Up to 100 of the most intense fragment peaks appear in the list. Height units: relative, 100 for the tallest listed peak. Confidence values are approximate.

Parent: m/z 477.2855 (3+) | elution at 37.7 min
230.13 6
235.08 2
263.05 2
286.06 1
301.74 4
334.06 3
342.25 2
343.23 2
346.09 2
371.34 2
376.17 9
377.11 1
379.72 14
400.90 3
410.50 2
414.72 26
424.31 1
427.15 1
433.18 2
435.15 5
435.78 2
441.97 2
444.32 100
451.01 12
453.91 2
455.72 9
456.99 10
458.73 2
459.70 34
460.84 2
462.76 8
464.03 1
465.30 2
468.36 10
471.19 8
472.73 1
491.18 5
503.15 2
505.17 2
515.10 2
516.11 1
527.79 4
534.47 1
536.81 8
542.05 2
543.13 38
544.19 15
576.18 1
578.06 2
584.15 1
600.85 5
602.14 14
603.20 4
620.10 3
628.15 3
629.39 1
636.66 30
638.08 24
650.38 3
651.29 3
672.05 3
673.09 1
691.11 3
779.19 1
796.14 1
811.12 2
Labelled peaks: 376.17 -> y1; 505.17 -> y2; 602.14 -> y3; 379.72 -> y4(2+); 444.32 -> y5(2+); 343.23 -> b1; 543.13 -> b3; 414.72 -> b5(2+); 527.79 -> b7(2+); 515.10 -> a3; 471.19 -> parent-H2O(3+); 377.11 -> y1 13C; 603.20 -> y3 13C
Interpretation: [+229.1629]-LAEERPEK[+229.1629] 0.99
PTMs: a TMT 6/10/11-plex tag on the N-terminus and a TMT 6/10/11-plex tag on K8 | Theoretical neutral mass: 1428.8342 Da | Explained intensity: 47% | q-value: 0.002 | Taxon: Mus musculus

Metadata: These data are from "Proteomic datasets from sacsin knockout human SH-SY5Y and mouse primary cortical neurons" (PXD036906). Species sampled: Mus musculus. The digesting enzyme was trypsin. Fragmentation: CID. Fragment tolerance: 0.5 m/z.